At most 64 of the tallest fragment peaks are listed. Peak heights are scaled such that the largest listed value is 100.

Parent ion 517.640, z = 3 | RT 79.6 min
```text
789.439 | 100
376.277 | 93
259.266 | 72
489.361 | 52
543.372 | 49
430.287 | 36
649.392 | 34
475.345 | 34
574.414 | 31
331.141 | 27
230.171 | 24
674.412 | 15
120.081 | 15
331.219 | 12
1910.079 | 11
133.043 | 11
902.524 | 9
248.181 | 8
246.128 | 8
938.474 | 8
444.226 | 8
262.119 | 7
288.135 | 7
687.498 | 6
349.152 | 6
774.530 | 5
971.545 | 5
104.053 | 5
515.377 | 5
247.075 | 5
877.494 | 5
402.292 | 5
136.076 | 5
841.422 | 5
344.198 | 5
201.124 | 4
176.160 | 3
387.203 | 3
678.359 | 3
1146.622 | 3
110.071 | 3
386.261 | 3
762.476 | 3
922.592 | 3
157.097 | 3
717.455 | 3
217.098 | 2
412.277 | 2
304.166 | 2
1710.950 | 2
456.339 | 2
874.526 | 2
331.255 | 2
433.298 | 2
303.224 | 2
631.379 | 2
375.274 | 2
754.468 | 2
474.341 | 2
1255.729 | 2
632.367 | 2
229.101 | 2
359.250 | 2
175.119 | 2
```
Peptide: [+229.1629]-TVIMDLC[+57.0215]IK[+229.1629]
Conf.: very strong, 99%
Modifications: a TMT 6/10/11-plex tag on the N-terminus, carbamidomethylation on C7 and a TMT 6/10/11-plex tag on K9
Explained intensity: 59%
Backbone bonds with an ion: 8 of 8
Residues whose order the peaks leave open: none
Identified fragments: 376.277 (y1+); 489.361 (y2+); 649.392 (y3+); 762.476 (y4+); 331.219 (b1+); 430.287 (b2+); 543.372 (b3+); 674.412 (b4+); 789.439 (b5+); 902.524 (b6+); 359.250 (y1-NH3+); 631.379 (y3-H2O+); 632.367 (y3-NH3+); 412.277 (b2-H2O+); 303.224 (a1+); 402.292 (a2+); 515.377 (a3+); 874.526 (a6+); 247.075 (MD internal); 104.053 (imm. M); 133.043 (imm. C(cam)); 230.171 (tag ion)

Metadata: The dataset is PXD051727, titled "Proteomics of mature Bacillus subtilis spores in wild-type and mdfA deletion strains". The sample material stems from Bacillus subtilis PY79. Experimental condition: strain: PY79; material: mature spores; extract: high pH reversed-phase peptide fraction; fraction: 6. The digestion used trypsin. Instrument used: Orbitrap Fusion.